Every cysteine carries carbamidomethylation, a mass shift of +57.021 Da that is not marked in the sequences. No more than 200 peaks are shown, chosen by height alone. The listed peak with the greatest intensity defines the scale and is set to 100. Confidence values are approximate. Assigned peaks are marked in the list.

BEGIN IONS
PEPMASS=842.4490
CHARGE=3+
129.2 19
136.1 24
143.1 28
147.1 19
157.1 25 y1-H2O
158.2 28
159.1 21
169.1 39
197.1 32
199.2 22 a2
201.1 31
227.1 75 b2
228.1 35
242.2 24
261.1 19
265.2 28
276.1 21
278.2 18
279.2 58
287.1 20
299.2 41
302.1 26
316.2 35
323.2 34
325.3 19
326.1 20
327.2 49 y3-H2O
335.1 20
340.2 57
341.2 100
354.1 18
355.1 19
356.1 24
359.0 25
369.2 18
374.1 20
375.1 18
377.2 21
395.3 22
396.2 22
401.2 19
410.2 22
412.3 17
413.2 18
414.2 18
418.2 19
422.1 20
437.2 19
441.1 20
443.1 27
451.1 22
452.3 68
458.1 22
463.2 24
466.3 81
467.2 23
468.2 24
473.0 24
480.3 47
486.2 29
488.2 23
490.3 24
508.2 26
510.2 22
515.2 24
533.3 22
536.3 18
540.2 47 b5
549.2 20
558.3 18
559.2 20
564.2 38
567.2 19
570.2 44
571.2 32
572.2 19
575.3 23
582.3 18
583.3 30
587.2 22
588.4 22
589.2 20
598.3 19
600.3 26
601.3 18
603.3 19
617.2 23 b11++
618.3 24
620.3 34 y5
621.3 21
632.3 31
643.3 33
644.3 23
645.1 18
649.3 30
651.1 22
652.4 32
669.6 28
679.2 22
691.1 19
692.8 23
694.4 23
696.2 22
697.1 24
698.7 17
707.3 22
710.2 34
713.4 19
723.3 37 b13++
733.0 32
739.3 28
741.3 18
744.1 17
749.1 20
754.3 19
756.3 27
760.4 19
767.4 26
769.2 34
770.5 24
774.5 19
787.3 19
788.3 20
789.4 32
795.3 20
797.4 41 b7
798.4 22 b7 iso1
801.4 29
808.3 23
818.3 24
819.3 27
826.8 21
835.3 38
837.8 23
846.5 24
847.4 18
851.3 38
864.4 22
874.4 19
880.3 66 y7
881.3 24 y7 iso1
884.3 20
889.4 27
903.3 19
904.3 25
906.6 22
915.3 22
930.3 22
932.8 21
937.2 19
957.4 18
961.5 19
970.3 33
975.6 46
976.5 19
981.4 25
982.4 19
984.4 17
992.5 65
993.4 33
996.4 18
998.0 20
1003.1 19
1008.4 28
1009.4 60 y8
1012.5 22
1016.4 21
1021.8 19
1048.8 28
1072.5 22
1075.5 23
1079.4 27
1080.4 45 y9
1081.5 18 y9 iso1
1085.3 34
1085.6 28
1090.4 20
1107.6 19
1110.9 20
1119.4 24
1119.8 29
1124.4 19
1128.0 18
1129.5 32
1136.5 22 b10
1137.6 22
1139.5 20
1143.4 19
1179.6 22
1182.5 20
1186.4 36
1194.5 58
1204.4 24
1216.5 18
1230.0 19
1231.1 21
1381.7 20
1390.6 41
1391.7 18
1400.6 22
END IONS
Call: LLVDVEQPLEPVLAEMEFQGIR (0.90)
PTMs: none
Formula: C114H185N27O35S
Theoretical neutral mass: 2524.3247 Da
Mass error: +0.2 ppm
Matched intensity: 11%
From protein: DNA polymerase I (Tery_0546, Q118S8)
Location: 561-582
Protein's organism: Trichodesmium erythraeum
Precursor neutral mass: 2524.325 Da
Order not shown by the fragments: V3-V5, E6-Q7, P8-E10, V12-L13, M16-E17, F18-R22

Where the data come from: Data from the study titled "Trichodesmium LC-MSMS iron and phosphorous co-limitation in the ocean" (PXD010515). The biological source of the sample is Trichodesmium erythraeum IMS101. Conditions of this sample: strain: IMS101. Protein cleavage by trypsin. The instrument used was Orbitrap Fusion. The fragment scans are low resolution (about ±0.5 m/z).